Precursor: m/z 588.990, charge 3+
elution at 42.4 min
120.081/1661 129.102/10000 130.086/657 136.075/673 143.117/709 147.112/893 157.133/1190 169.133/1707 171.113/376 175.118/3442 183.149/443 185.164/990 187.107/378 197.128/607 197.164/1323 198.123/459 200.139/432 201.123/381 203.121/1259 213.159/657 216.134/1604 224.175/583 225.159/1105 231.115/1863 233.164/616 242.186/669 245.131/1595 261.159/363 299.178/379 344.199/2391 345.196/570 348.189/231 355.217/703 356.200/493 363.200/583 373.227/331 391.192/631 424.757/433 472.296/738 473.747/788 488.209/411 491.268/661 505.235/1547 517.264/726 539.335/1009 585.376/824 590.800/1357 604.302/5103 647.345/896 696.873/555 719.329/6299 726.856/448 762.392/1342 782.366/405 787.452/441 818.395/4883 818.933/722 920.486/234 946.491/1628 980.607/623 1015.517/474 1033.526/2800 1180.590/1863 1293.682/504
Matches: {"KLMVIFSKVDVNTDR": "secure"}
Modified residues: none
Calculated mass: 1763.9604 Da
Bond coverage: 13 of 14
Protein match: 45 kDa calcium-binding protein (SDF4, Q9BRK5)
Protein's organism: Homo sapiens
Order taken from the database: T13-D14
Annotated peaks:
120.081/1661 [F immonium] 129.102/10000 [none] 130.086/657 [none] 136.075/673 [none] 143.117/709 [none] 147.112/893 [none] 157.133/1190 [none] 169.133/1707 [none] 171.113/376 [none] 175.118/3442 [y1+] 183.149/443 [none] 185.164/990 [internal VI-CO] 187.107/378 [none] 197.128/607 [none] 197.164/1323 [none] 198.123/459 [internal SK-H2O] 200.139/432 [none] 201.123/381 [none] 203.121/1259 [internal MV-CO] 213.159/657 [internal VI] 216.134/1604 [internal SK] 224.175/583 [b2-H2O+] 225.159/1105 [b2-NH3+] 231.115/1863 [internal MV] 233.164/616 [internal IF-CO] 242.186/669 [b2+] 245.131/1595 [internal LM] 261.159/363 [internal IF] 299.178/379 [none] 344.199/2391 [internal LMV] 345.196/570 [none] 348.189/231 [internal IFS] 355.217/703 [b3-H2O+] 356.200/493 [b3-NH3+] 363.200/583 [internal FSK] 373.227/331 [b3+] 391.192/631 [y3+] 424.757/433 [none] 472.296/738 [b4+] 473.747/788 [y8++] 488.209/411 [y4-NH3+] 491.268/661 [internal MVIF] 505.235/1547 [y4+] 517.264/726 [y9++] 539.335/1009 [none] 585.376/824 [b5+] 590.800/1357 [y10++] 604.302/5103 [y5+] 647.345/896 [y11++] 696.873/555 [y12++] 719.329/6299 [y6+] 726.856/448 [none] 762.392/1342 [y13++] 782.366/405 [none] 787.452/441 [none] 818.395/4883 [y7+] 818.933/722 [y14++] 920.486/234 [none] 946.491/1628 [y8+] 980.607/623 [none] 1015.517/474 [y9-H2O+] 1033.526/2800 [y9+] 1180.590/1863 [y10+] 1293.682/504 [y11+]

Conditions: This one is from Homo sapiens. The digestion used trypsin. Peptide fragmentation: HCD.